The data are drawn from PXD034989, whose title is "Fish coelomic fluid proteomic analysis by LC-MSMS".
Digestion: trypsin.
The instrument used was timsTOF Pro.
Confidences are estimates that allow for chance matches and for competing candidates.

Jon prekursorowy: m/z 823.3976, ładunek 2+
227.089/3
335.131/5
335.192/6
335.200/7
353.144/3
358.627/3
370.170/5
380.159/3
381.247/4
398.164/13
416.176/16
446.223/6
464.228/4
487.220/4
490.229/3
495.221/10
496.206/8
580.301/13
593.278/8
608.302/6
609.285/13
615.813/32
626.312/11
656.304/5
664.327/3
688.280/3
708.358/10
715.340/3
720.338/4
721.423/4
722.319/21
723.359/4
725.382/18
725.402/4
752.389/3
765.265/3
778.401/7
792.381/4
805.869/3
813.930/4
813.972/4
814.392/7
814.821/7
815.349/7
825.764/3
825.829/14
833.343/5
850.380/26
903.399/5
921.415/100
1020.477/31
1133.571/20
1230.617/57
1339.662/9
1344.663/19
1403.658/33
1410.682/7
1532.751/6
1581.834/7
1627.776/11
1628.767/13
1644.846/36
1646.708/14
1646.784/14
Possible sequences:
* EATNPLVAQEEETSK (99%)
Chemical formula: C68H112N18O29
Calculated monoisotopic mass: 1644.7843 Da
Explained intensity: 63%
Bond coverage: 10 of 14
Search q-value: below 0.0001
Observed mass: 1644.781 Da
Matched peaks:
ion	m/z
y3	335.192
y5	593.278
y6	722.319
y7	850.380
y8	921.415
y9	1020.477
y10	1133.571
y11	1230.617
y11 2+	615.813
y12	1344.663
y13 2+	723.359
b4	416.176
b6	626.312
b7	725.382
y4-H2O	446.223
y7-NH3	833.343
y8-H2O	903.399
y12-NH3 2+	664.327
b4-H2O	398.164
b5-H2O	495.221
b5-NH3	496.206
b6-H2O	608.302
b6-NH3	609.285
b7-NH3	708.358
b8-H2O	778.401
precursor-H2O 2+	814.392
int. PLVA	381.247